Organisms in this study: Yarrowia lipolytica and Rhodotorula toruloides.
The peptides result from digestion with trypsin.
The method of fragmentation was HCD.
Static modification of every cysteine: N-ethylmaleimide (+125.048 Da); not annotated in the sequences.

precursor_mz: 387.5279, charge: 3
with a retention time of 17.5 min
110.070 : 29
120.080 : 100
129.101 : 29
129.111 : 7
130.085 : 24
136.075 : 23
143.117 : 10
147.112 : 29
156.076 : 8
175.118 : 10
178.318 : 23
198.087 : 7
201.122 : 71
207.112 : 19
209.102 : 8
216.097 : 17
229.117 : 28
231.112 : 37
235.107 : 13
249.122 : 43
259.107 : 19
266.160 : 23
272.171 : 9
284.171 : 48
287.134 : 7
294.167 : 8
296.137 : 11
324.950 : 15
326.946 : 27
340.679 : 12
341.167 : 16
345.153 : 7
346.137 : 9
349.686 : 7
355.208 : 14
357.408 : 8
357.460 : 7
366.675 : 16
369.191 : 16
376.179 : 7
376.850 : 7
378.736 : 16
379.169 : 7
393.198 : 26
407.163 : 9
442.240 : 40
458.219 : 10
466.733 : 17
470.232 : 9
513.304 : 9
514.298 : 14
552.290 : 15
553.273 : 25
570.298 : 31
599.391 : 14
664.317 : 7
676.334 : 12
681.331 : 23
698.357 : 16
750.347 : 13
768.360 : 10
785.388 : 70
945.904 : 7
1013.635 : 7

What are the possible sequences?
VEFSQQSAHK [confident]

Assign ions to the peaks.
[(147.112, "y1"), (284.171, "y2"), (355.208, "y3"), (442.240, "y4"), (570.298, "y5"), (698.357, "y6"), (785.388, "y7"), (393.198, "y7++"), (466.733, "y8++"), (229.117, "b2"), (129.101, "y1-H2O"), (130.085, "y1-NH3"), (266.160, "y2-H2O"), (552.290, "y5-H2O"), (553.273, "y5-NH3"), (681.331, "y6-NH3"), (340.679, "y6-H2O++"), (341.167, "y6-NH3++"), (768.360, "y7-NH3"), (458.219, "y8-NH3++"), (201.122, "a2"), (198.087, "internal-SQ-H2O"), (207.112, "internal-FS-CO"), (209.102, "internal-AH"), (216.097, "internal-SQ"), (235.107, "internal-FS"), (287.134, "internal-QSA"), (296.137, "internal-SAH"), (110.070, "immonium H"), (120.080, "immonium F")]

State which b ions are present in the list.
b2.

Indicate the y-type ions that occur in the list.
y1, y2, y3, y4, y5, y6, y7 and y8.

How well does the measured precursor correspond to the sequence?
The m/z should be 387.5280 in theory, so the error is -0.3 ppm.